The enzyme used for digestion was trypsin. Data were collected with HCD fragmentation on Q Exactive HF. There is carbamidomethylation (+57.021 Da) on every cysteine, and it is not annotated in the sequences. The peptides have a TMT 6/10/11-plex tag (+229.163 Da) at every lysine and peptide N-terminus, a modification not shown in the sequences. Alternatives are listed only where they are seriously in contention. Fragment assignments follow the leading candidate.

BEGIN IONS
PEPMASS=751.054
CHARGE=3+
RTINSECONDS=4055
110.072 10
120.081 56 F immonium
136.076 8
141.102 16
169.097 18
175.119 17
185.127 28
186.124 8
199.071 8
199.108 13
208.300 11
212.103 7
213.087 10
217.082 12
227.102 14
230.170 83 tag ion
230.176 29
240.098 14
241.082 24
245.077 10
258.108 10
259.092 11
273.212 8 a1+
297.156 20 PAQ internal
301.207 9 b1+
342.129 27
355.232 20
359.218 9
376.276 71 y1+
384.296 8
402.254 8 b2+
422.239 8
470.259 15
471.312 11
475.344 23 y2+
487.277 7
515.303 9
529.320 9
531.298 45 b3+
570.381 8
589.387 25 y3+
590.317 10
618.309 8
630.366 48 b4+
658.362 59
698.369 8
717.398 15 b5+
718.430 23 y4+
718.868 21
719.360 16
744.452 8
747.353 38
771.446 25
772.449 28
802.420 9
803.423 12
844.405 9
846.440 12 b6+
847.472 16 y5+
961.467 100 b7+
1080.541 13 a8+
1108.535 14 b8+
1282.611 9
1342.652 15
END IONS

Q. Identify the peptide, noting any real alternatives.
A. ATEVSEDFPAQEENVK
Confidence: confident, 99%